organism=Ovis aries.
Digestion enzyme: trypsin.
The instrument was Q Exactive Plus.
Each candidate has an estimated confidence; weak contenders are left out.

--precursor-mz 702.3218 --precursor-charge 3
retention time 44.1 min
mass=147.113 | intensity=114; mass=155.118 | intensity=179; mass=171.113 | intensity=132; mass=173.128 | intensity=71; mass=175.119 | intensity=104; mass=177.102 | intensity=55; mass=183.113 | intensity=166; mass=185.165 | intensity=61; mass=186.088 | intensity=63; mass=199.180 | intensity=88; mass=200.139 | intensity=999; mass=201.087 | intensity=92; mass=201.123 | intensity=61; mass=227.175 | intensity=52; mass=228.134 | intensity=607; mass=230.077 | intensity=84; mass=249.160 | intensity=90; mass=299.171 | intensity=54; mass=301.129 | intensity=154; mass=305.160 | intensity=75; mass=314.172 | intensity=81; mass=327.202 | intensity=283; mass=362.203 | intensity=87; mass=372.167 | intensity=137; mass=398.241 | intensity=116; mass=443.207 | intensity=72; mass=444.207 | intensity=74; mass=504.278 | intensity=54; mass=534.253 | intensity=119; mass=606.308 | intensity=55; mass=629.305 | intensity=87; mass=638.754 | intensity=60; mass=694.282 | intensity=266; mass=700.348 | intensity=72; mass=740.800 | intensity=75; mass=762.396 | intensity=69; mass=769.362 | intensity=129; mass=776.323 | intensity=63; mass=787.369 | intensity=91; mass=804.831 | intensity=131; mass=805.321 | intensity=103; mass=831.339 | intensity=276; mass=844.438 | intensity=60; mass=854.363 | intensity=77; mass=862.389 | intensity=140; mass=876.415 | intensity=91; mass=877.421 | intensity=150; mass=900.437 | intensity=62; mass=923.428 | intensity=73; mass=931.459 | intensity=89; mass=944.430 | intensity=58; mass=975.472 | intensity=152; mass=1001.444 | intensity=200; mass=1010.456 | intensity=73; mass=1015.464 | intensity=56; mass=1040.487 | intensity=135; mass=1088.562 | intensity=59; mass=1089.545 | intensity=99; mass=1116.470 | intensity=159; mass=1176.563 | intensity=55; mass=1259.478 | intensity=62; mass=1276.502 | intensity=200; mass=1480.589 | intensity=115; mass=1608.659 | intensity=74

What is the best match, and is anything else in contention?
- NIVAVGAGFC(cam)DGLHC(cam)GDNTK, probability 99%

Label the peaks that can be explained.
ion	m/z
y1	147.113
int(VA)	171.113
int(GAG)	186.088
a2	200.139
b2	228.134
int(DN)	230.077
int(AVGA)	299.171
b3	327.202
y3	362.203
b4	398.241
y5	534.253
y11^2	638.754
y6	694.282
y13^2	740.800
y14^2	776.323
y15^2	804.831
y7	831.339
y16^2	854.363
y8	944.430
y9	1001.444
y10	1116.470
y11-NH3	1259.478
y11	1276.502
y13	1480.589
y15	1608.659

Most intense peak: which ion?
That peak, m/z 200.139, is a2: the first 2 residues (NI), charge 1+, minus CO.

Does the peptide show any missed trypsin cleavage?
Zero.

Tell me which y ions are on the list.
y1, y3, y5, y6, y7, y8, y9, y10, y11, y13, y14, y15 and y16.

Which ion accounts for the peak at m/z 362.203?
For m/z 362.203, the assignment is y3: the last 3 residues (NTK), charge 1+.